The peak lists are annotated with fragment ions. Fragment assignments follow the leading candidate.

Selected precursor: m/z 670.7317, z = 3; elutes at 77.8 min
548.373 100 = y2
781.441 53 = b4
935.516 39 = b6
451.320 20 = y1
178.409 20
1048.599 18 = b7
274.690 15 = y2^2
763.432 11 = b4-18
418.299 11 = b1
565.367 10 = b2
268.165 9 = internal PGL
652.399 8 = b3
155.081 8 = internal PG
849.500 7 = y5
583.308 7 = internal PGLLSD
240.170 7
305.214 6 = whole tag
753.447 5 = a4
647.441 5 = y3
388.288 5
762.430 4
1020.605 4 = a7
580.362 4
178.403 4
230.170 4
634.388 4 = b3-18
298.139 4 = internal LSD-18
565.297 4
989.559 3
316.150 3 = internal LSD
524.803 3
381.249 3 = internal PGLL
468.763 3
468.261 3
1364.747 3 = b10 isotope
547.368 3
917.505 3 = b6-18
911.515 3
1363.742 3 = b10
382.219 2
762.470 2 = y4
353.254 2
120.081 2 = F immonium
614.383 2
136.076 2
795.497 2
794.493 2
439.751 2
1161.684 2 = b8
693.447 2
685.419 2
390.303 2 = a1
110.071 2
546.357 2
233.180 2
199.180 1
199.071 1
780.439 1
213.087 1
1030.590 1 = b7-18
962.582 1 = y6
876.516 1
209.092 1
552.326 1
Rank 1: (+304.21)-LFSEPGLLSDVPK(+304.21) (confidence 99%)
Modified residues: a TMTpro tag on the N-terminus and a TMTpro tag on K13 | Calculated monoisotopic mass: 2009.1694 Da | Share of listed intensity explained: 78% | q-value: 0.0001 | Protein match: Neurogenic differentiation factor 2 (NEUROD2, Q15784) | Protein positions: 5-17 | Species: Homo sapiens | Order taken from the database: P5-G6
Probable second peptide in the scan: (+304.21)-LQSEINLLTLEK(+304.21) [z=3] - 546.357 = b2, 580.362 = y2, 693.447 = y3, 762.430 = b4, 794.493 = y4, 989.559 = b6

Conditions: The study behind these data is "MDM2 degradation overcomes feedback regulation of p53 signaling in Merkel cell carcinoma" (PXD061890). Sampled organism(s): Homo sapiens. For digestion, trypsin was used. The spectra come from Orbitrap Fusion Lumos, and fragmentation was by HCD.